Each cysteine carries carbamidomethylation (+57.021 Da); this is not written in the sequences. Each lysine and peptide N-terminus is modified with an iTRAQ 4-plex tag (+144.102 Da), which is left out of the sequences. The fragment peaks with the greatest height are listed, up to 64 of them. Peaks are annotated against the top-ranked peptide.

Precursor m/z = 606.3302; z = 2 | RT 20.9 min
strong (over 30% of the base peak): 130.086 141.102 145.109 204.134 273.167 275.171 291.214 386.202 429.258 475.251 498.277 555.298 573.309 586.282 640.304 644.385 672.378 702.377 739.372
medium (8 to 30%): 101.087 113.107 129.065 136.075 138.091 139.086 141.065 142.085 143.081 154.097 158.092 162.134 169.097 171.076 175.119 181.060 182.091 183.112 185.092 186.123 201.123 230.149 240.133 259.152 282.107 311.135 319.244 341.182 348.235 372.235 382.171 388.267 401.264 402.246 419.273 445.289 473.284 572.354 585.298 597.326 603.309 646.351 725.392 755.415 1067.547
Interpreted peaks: 136.08 is Y immonium, 145.11 is intact tag, 158.09 is y1-NH3, 175.12 is y1, 259.15 is b1, 445.29 is a3, 473.28 is b3, 572.35 is b4, 597.33 is prec-H2O++, 640.30 is y5, 739.37 is y6
Peptide candidates:
1. NTIVTSYNR, probability 0.90
Elemental formula: C49[13C]3H86N15[15N]O17
Backbone bonds with an ion: 4 of 8
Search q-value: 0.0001
Order not shown by the fragments: T2-I3, T5-N8

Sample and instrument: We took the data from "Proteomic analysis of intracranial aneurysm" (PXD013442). Source organism: Homo sapiens. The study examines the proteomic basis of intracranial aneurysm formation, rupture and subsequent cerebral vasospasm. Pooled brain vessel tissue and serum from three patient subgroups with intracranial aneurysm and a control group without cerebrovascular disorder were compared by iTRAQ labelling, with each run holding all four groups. Enzymatic digestion was performed using trypsin. Instrument: LTQ Orbitrap; fragmentation: HCD.